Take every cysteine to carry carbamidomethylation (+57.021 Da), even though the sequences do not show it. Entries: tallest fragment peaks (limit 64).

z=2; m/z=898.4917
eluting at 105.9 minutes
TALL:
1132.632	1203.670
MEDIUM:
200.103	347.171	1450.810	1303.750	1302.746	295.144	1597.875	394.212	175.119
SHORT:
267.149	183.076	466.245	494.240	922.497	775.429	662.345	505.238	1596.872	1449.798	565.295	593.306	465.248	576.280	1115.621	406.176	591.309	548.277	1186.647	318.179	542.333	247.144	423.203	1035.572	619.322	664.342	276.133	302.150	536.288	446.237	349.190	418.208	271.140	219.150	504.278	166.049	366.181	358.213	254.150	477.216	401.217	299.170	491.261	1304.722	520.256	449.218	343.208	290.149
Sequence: AQFFVAPLFLASTLDR [firm]
Modified residues: none
Chemical formula: C86H130N20O22
Calculated monoisotopic mass: 1794.9669 Da
Precursor mass error: +1.1 ppm
Backbone bonds with an ion: 13 of 15
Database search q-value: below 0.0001
Protein match: Uncharacterized protein (SMACR_12071, A0A8S8ZY69)
Residues: 344-359
Residues whose order the peaks leave open: A1-Q2, T13-L14
Matched peaks: 1132.632: y10; 1203.670: y11; 200.103: b2; 347.171: b3; 1303.750: y12 13C; 1302.746: y12; 295.144: int(FF); 394.212: int(FFV); 175.119: y1; 267.149: int(FF-CO); 183.076: b2-NH3; 466.245: a4; 494.240: b4; 922.497: y8; 775.429: y7; 662.345: y6; 1596.872: y14; 1449.798: y13; 593.306: b5; 465.248: int(FFVA); 576.280: b5-NH3; 591.309: y5; 1186.647: y11-NH3; 318.179: int(FVA); 542.333: int(PLFLA); 247.144: int(FV); 423.203: int(QFF); 1035.572: y9; 664.342: b6; 276.133: int(QF); 219.150: int(FV-CO); 504.278: y4; 358.213: int(PLF); 477.216: b4-NH3; 290.149: y2

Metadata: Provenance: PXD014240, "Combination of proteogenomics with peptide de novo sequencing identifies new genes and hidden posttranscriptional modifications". Sample origin: Sordaria macrospora. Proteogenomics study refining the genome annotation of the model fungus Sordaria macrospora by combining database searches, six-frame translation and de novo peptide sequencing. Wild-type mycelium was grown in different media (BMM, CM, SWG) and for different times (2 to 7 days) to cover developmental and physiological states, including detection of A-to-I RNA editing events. The sample: strain: R19027 (wild type); genotype: wild type; genome: PRJNA391581; material: mycelium; time: 7 days; medium: BMM liquid medium; method: trypsin digestion, pH 8. Protease for the digest: trypsin.